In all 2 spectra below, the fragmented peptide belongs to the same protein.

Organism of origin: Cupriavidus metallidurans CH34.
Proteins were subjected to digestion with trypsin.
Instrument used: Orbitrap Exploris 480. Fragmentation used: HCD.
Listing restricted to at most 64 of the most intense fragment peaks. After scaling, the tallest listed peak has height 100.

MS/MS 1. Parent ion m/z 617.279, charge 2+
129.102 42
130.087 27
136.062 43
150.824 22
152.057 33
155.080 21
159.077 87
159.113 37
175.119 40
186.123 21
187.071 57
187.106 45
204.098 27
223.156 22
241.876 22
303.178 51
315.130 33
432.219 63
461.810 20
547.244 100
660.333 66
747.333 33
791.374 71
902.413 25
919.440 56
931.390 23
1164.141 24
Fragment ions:
m/z 175.119: y1 +R
m/z 303.178: y2 +Q
m/z 432.219: y3 +E
m/z 547.244: y4 +N(deam)
m/z 660.333: y5 +L
m/z 791.374: y6 +M
m/z 919.440: y7 +Q
m/z 187.071: b2 +DA
m/z 315.130: b3 +Q
m/z 931.390: b8
m/z 902.413: y7-17
m/z 159.077: a2
Best match: DAQQMLN(deam)EQR - very high

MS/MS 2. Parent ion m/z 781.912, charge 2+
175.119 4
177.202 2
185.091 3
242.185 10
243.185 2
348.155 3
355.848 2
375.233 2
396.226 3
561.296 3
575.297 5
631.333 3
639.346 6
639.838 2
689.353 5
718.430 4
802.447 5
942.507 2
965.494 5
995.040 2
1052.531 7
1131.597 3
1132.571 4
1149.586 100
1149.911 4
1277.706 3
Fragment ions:
m/z 175.119: y1 +R
m/z 375.233: y3 +VT
m/z 561.296: y5 +GE
m/z 689.353: y6 +Q
m/z 802.447: y7 +L
m/z 965.494: y8 +Y
m/z 1052.531: y9 +S
m/z 1149.586: y10 +P
m/z 575.297: y10^2+
m/z 639.346: y11^2+ +K
m/z 1132.571: y10-17
m/z 396.226: b4-18
m/z 185.091: int(PS)
m/z 242.185: int(LK)
m/z 348.155: int(PSY)
Best match: GDLKPSYLQGEVTR - very high

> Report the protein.
Chromosome partition protein Smc (smc, Q1LNG7).

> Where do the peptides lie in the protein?
DAQQMLNEQR (379-388), GDLKPSYLQGEVTR (946-959).

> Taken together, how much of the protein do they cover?
Of the 1171 residues in the protein, the peptides cover 24, or 2%.